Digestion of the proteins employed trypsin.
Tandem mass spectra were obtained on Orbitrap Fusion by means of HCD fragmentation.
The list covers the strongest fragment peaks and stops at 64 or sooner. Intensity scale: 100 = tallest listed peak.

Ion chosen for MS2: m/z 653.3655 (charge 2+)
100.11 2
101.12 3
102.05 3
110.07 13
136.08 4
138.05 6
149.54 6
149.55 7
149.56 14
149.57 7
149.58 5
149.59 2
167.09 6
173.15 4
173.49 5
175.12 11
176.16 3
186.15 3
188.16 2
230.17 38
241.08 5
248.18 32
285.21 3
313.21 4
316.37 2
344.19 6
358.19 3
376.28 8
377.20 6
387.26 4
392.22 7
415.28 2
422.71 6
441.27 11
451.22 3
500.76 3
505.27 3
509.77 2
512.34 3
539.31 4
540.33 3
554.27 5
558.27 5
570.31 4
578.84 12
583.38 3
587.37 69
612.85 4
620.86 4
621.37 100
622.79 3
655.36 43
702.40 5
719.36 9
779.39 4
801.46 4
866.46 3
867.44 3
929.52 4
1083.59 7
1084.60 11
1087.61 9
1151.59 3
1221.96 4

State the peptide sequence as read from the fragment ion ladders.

A precursor at m/z 653.3655 with charge 2+ means a neutral mass of 1304.716 Da.

In the y series, reading runs from the C-terminus and begins at water plus a proton (19.018):
y1 376.28: +357.26 = K(+229.16)
y3 587.37: +211.09 = tentatively N + P, order unknown
y4 702.40: +115.03 = D
y5 801.46: +99.06 = V
y6 929.52: +128.06 = Q
What is left from the last y ion to MH+: 376.20 = M(+15.99) with the terminal +229.16

Starting from a proton (1.007), the b series reads from the N-terminus:
b1 377.20: +376.19 = M(+15.99) with the terminal +229.16
b2 505.27: +128.07 = Q
b4 719.36: +214.09 = tentatively D + V, order unknown
Interval from the last b ion to the full peptide (MH+ less H2O): 568.35 = a gap, not read here

The steps fix (tmt)-M(ox)QVD<211.09>K(tmt), where a mass stands for residues that they leave open.

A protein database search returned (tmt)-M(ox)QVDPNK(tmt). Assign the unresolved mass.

211.09 = PN (calculated 211.096)
Its calculated mass is 1304.716 Da, and the precursor gives 1304.716.

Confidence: firm
What each peak is: 621.37 prec-CH4SO++, 587.37 y3+, 655.36 b4-CH4SO+, 230.17 intact tag, 441.27 b2-CH4SO+, 719.36 b4+, 376.28 y1+, 377.20 b1+, 702.40 y4+, 801.46 y5+, 929.52 y6+, 540.33 b3-CH4SO+, 505.27 b2+, 866.46 b6-CH4SO+